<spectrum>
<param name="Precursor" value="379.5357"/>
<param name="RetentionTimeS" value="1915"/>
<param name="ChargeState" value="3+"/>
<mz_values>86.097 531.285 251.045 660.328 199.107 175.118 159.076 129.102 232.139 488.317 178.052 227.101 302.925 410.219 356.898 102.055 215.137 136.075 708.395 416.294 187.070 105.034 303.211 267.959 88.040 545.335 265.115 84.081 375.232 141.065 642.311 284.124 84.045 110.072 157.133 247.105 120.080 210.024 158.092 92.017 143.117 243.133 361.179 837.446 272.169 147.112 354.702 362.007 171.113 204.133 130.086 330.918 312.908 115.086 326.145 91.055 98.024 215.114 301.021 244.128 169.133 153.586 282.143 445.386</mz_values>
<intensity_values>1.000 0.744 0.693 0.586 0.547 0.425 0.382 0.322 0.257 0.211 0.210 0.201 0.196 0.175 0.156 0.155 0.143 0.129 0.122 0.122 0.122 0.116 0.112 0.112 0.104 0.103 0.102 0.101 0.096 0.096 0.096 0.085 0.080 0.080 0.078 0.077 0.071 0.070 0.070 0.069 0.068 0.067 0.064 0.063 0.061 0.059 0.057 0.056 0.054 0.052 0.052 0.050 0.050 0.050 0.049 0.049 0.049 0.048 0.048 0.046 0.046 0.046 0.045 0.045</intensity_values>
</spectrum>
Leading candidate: DAIEYEIKR
P(correct): 0.99
Chemical formula: C50H81N13O17; Error: -1.8 ppm; Bonds covered: 7 of 8; Protein match: Aspartyl/glutamyl-tRNA(Asn/Gln) amidotransferase subunit B (gatB, A0A0K2GFU3); Position in protein: 224-232; Stretches of unproven order: D1-A2
Labelled peaks:
86.097,Imm-L/I
175.118,y1
159.076,a2
410.219,y6-18(2+)
102.055,Imm-E
136.075,Imm-Y
708.395,y5
416.294,y3
187.070,b2
303.211,y2
88.040,a1
545.335,y4
84.081,Imm-K-17
84.045,Imm-E-18
158.092,y1-17
837.446,y6
354.702,y5(2+)
282.143,b3-18

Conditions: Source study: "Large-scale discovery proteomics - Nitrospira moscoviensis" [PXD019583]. Organism: Nitrospira moscoviensis. The digesting enzyme was trypsin. Instrument used: Q Exactive.